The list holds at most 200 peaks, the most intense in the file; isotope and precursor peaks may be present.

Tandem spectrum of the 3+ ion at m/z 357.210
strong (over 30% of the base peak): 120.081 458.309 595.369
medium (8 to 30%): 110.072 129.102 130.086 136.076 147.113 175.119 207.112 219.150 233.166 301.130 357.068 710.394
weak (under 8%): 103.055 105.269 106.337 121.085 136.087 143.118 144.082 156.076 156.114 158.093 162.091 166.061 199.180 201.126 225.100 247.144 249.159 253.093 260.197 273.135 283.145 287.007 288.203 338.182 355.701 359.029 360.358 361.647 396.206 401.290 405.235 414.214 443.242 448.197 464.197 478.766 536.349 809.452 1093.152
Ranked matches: {"IFVDHGLLR": "confident"}
Modified residues: none
Share of listed intensity explained: 63%
Bonds covered: 8 of 8
Observed mass: 1068.608 Da
Cleavage: one end was not made by the enzyme
Stretches of unproven order: none
Assignments:
110.072: imm. H
120.081: imm. F
121.085: imm. F M+1
158.093: y1-NH3
175.119: y1
219.150: internal-FV-CO
225.100: internal-DH-CO
233.166: a2
247.144: internal-FV
253.093: internal-DH
288.203: y2
401.290: y3
405.235: y7++
458.309: y4
478.766: y8++
595.369: y5
710.394: y6
809.452: y7

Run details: Sample: Bacillus subtilis subsp. subtilis str. 168. Conditions of this sample: strain: 168. The digestion used trypsin. Instrument used: Q Exactive.